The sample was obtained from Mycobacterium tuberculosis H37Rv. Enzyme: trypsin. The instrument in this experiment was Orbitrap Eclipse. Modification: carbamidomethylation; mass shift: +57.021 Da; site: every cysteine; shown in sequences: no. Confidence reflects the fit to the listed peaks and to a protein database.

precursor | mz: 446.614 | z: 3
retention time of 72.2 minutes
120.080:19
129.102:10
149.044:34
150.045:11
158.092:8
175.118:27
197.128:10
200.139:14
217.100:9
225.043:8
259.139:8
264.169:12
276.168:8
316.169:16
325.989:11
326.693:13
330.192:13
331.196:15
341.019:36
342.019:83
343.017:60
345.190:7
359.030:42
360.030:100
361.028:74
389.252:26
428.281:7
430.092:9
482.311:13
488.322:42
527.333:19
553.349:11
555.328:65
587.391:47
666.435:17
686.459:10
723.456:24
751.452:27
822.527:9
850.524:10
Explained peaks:
555.328 → b5
587.391 → y5
488.322 → y4
751.452 → b7
175.118 → y1
389.252 → y3
723.456 → a7
527.333 → a5
326.693 → b6++
850.524 → b8
686.459 → y6
822.527 → a8
259.139 → y2-NH3
276.168 → y2
158.092 → y1-NH3
345.190 → b3
Proposed sequence: TSRPIPVVVLTR (confidence 99%)
Modified residues: none
Elemental formula: C60H108N18O16
Share of listed intensity explained: 36%
Backbone bonds with an ion: 8 of 11
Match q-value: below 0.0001
Protein match: F420H(2)-dependent quinone reductase Rv1261c (Rv1261c, P9WP13)
Residues the ladder does not order: T1-R3, P4-I5